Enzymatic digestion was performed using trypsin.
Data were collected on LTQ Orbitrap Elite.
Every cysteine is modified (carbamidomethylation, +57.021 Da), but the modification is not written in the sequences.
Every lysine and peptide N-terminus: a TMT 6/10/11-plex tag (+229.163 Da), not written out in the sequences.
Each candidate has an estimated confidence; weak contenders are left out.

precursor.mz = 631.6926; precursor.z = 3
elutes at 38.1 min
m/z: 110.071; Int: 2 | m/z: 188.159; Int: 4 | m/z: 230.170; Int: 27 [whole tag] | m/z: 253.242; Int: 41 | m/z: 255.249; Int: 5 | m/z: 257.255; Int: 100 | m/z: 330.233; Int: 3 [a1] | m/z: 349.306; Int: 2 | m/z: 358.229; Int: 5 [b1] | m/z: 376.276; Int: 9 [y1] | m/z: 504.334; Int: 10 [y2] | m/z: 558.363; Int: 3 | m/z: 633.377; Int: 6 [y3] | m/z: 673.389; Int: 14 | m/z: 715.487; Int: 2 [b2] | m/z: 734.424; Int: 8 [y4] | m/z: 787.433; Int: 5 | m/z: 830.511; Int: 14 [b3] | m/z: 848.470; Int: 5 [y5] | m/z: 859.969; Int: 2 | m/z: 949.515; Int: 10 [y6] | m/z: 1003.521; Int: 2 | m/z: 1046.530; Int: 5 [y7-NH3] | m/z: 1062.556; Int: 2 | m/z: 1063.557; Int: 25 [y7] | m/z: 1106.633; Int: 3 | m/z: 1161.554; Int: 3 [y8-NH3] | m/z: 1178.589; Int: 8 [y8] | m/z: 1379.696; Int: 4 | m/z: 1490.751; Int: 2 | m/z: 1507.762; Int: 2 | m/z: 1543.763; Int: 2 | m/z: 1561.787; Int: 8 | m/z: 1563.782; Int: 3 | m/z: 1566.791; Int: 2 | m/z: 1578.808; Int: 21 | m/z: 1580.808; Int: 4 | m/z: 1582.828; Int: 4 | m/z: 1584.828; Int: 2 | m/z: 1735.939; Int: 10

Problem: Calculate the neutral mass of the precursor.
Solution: That works out to 1892.056 Da: (m/z − 1.00728) × 3.

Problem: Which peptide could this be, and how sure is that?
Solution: QKN[+0.9840]NTNTEQK
Match confidence: 0.98